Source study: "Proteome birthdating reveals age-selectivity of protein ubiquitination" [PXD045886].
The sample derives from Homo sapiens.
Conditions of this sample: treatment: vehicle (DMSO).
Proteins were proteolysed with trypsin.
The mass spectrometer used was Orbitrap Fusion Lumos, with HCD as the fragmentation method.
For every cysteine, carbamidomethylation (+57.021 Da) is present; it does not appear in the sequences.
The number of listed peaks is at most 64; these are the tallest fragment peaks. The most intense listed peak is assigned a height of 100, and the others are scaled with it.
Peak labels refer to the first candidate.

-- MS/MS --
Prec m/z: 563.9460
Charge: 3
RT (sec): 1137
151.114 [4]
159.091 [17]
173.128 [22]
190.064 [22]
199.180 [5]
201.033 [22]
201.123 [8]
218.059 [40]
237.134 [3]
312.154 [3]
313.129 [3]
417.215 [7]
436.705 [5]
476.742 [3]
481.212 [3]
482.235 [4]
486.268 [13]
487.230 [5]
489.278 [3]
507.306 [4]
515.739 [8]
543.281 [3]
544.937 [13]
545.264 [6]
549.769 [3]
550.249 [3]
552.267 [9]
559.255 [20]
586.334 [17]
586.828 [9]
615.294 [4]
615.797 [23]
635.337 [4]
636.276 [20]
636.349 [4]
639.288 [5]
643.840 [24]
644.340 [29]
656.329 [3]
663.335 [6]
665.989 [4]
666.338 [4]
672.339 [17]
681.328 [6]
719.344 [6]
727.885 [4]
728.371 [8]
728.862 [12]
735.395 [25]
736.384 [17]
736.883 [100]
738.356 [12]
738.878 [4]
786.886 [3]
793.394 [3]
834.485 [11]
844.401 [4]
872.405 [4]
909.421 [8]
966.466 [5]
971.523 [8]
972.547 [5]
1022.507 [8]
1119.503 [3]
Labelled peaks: 507.306 (y4+) | 636.349 (y5+) | 834.485 (y7+) | 586.334 (y10++) | 643.840 (y11++) | 736.883 (y12++) | 544.937 (y13+++) | 218.059 (b2+) | 635.337 (y11-NH3++) | 727.885 (y12-H2O++) | 728.371 (y12-NH3++) | 190.064 (a2+) | 159.091 (imm W) | 644.340 (y11++ isotope)
Assignment: GCWDSIHVVEVQEK[+4.0251]
Match confidence: 99%
Alternatives: none close
PTMs: a SILAC label on K14; Theoretical neutral mass: 1688.8130 Da; Protein: F-actin-capping protein subunit beta (CAPZB, P47756); Location: 146-159; Order not fixed by the main ion series: S5-H7, V11-K14